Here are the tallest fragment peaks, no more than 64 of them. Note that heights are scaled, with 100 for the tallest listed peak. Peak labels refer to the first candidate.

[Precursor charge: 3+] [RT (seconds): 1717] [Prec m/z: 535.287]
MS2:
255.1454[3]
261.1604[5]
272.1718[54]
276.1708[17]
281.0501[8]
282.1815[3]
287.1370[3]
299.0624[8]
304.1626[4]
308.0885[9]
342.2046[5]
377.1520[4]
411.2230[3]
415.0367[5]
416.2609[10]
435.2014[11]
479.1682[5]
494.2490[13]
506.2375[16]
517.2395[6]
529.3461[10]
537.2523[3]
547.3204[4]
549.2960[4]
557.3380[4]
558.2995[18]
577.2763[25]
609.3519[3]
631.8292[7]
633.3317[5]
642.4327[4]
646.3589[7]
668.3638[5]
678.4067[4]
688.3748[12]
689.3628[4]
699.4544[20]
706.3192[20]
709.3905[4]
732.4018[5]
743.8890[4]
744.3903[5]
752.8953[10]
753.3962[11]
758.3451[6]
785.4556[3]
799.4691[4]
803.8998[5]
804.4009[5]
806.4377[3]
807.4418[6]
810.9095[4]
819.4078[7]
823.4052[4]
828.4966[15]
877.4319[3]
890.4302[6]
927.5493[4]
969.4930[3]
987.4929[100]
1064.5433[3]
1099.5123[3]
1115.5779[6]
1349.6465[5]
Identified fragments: 261.1604 (LF internal); 276.1708 (FK internal); 282.1815 (PAL internal); 287.1370 (y2-NH3); 304.1626 (y2); 342.2046 (b3); 411.2230 (PALE internal); 435.2014 (y3); 494.2490 (y9++); 506.2375 (y4); 549.2960 (y10-H2O++); 558.2995 (y10++); 577.2763 (y5); 631.8292 (y11++); 688.3748 (y12++); 706.3192 (y6); 743.8890 (y13-H2O++); 744.3903 (y13-NH3++); 752.8953 (y13++); 753.3962 (y13++ iso1); 785.4556 (b7); 819.4078 (y7); 890.4302 (y8); 969.4930 (y9-H2O); 987.4929 (y9); 1115.5779 (y10)
Best hit: VELFKPALEAAMER - 99%
Formula: C72H118N18O21S
Cleavages seen: 12 of 13
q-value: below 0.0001
Observed mass: 1602.839 Da
Stretches of unproven order: E13-R14
Likely interfering peptide: AAVEGLLGALR (2+), giving 416.2609 (y4); 529.3461 (y5); 642.4327 (y6); 699.4544 (y7); 828.4966 (y8)

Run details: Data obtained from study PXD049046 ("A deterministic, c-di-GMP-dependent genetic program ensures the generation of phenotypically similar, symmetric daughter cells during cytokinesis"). The sample material stems from Myxococcus xanthus. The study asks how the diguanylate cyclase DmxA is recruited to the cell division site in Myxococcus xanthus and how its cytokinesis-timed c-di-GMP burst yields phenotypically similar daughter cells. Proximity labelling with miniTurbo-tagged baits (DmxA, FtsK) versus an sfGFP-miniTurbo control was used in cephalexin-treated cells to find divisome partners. Sample details: material: cells; treatment: biotin 100 µM and cephalexin 35 µg/ml; time: 4 h; medium: 1% CTT liquid medium; extract: streptavidin enrichment of biotinylated proteins, on-bead tryptic digest. Proteolytic enzyme: trypsin. Spectra from Orbitrap Exploris 480, fragmentation method HCD.